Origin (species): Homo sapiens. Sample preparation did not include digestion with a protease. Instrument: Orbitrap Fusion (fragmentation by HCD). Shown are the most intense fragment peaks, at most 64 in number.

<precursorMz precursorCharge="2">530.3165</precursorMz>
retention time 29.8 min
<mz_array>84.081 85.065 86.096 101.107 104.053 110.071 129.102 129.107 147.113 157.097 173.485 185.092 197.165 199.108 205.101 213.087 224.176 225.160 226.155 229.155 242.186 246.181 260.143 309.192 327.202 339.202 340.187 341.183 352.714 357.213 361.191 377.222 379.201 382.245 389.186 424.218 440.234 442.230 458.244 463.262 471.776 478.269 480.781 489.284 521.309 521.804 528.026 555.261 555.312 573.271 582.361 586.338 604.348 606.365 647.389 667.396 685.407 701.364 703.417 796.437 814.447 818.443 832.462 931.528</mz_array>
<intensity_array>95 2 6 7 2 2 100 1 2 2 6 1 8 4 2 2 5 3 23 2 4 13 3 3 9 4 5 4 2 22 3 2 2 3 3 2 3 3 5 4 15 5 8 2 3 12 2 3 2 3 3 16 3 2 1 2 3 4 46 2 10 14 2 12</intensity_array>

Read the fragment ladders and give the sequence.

Precursor m/z 530.3165, charge 2+, neutral mass 1058.618 Da.

y series, C-terminal residue first, counted from water plus a proton (19.018):
y2 246.181: +227.163 = a gap consistent with K + V
y3 377.222: +131.041 = M
y4 478.269: +101.047 = T
y5 606.365: +128.096 = K
y6 703.417: +97.052 = P
y7 818.443: +115.026 = D
y8 931.528: +113.085 = L/I
From the last y ion up to MH+: 128.10 = K

b series, read from the N-terminus, starting from a proton (1.007):
b2 242.186: +241.179 = a gap consistent with K + L/I
b3 357.213: +115.027 = D
b5 582.361: +225.148 = a gap consistent with K + P
b7 814.447: +232.086 = a gap consistent with M + T
Remainder from the last b ion to MH+ minus water: 227.17 = a gap consistent with K + V

Together the steps give KLDPKTM{227.163}, with each open stretch written as its mass. Any L could be I.

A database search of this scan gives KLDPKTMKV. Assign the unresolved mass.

227.163 = KV (calculated 227.163)
Whole peptide: calculated 1058.616 Da, measured 1058.618.

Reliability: 99%
What each peak is: K-NH3 immonium = 84.081, y6+ = 703.417, b3+ = 357.213, internal-PKTMK = 586.338, b8++ = 471.776, y7+ = 818.443, y2+ = 246.181, y8+ = 931.528, prec-NH3++ = 521.804, b7+ = 814.447, internal-PKT = 327.202, a1+ = 101.107, L/I immonium = 86.096, internal-PKTM = 458.244, b3-NH3+ = 340.187, b2-H2O+ = 224.176, y4+ = 478.269, b2+ = 242.186, b3-H2O+ = 339.202, b8-NH3++ = 463.262, internal-DPK = 341.183, y6-H2O+ = 685.407, internal-DPKT = 442.230, b2-NH3+ = 225.160, b5+ = 582.361, internal-KTM = 361.191, prec-H2O++ = 521.309, internal-PKT-H2O = 309.192, y2-NH3+ = 229.155, y3+ = 377.222, b7-H2O+ = 796.437, internal-KTMK = 489.284, y5+ = 606.365, M immonium = 104.053